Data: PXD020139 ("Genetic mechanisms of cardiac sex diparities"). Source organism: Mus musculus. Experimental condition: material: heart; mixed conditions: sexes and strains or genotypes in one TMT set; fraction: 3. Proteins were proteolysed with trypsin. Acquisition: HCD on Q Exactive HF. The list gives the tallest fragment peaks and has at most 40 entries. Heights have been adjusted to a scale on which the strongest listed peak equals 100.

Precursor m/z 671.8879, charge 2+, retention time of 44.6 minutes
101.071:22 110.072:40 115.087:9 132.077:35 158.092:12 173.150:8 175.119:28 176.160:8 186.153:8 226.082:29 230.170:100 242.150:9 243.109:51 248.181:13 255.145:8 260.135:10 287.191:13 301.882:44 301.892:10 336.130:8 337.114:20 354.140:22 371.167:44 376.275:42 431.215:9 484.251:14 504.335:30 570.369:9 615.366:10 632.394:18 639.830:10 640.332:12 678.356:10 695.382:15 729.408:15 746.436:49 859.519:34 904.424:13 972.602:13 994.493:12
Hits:
* NQQLINQQK[TMT6plex]	99%
PTMs: a TMT 6/10/11-plex tag on K9 | Chemical formula: C54[13C]4H100N17[15N]O18 | Calculated monoisotopic mass: 1341.7568 Da | Error: +3.3 ppm | Explained intensity: 58% | Backbone bonds with an ion: 7 of 8 | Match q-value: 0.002 | Protein match: Nucleoprotein TPR (Tpr, F6ZDS4) | Position in protein: 1413-1421 | Species: Mus musculus | Order not shown by the fragments: N1-Q2
Interpreted peaks: 101.071 immonium Q, 226.082 b(2)-NH3, 230.170 tag ion, 242.150 internal QL, 243.109 b(2), 354.140 b(3)-NH3, 371.167 b(3), 376.275 y(1), 484.251 b(4), 504.335 y(2), 615.366 y(3)-NH3, 632.394 y(3), 729.408 y(4)-NH3, 746.436 y(4), 859.519 y(5), 972.602 y(6)